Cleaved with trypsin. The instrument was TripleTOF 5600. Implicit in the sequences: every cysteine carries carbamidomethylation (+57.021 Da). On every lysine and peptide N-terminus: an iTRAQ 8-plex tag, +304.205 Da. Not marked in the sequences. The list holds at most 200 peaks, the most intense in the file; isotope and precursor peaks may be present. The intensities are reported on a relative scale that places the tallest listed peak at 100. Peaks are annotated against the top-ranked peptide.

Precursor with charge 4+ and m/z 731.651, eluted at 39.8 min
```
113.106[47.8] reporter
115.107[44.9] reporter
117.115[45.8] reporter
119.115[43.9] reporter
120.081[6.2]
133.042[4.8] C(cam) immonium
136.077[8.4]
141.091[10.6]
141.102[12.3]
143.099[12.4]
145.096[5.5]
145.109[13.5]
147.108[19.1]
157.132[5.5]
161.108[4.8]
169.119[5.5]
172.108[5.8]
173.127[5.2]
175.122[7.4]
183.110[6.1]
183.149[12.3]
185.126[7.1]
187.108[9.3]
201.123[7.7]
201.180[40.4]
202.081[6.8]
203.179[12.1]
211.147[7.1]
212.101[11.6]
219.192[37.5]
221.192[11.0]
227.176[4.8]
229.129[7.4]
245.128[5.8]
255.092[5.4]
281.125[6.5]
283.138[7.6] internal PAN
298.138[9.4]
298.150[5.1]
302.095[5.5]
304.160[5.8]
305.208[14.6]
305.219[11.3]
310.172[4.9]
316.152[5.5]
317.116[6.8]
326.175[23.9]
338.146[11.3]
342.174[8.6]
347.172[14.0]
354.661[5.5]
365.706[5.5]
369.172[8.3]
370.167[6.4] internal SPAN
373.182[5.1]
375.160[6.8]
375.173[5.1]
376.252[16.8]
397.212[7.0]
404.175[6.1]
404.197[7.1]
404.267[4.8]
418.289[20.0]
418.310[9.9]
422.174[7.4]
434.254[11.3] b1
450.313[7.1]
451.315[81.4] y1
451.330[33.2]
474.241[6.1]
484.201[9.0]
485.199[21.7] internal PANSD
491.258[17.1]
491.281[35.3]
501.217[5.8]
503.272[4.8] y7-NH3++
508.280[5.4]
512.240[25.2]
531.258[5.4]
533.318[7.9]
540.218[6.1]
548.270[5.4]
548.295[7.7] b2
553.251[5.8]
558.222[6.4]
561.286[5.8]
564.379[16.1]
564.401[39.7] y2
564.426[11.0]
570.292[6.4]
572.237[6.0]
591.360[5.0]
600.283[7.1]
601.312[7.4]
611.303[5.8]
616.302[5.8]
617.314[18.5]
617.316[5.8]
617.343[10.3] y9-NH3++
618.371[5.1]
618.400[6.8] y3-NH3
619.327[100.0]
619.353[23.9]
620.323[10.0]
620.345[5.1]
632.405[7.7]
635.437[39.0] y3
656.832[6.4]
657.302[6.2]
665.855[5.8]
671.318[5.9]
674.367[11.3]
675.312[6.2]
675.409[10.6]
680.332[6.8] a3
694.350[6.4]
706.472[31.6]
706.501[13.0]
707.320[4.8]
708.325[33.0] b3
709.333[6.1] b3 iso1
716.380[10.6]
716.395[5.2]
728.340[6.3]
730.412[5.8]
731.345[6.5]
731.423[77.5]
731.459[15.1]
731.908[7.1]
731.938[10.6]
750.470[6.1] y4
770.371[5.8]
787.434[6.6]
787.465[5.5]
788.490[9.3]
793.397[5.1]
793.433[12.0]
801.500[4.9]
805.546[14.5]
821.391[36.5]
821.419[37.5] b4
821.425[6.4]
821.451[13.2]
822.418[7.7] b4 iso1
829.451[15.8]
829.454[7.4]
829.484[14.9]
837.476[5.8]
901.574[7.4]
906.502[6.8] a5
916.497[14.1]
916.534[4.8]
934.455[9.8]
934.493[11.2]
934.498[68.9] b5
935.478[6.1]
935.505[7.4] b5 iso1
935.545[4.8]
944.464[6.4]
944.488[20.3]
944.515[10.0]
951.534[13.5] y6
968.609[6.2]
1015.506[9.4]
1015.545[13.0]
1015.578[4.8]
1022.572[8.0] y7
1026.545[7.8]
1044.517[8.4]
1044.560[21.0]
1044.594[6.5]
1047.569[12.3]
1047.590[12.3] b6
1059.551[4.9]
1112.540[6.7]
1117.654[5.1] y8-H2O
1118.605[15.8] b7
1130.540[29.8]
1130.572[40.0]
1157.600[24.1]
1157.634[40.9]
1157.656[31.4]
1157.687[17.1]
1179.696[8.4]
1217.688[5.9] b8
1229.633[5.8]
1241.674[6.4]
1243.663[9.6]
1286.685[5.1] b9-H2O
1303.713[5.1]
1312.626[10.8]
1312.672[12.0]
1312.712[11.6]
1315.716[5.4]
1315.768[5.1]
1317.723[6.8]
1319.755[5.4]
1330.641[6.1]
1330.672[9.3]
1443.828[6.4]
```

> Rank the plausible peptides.
ENCLILAVSPANSDLANSDALK 99%

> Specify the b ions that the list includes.
b1, b2, b3, b4, b5, b6, b7 and b8.

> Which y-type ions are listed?
y1, y2, y3, y4, y6 and y7.

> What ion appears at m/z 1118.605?
m/z 1118.605 is b7: the first 7 residues (ENCLILA), charge 1+.

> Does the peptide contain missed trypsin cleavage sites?
Missed sites: 0.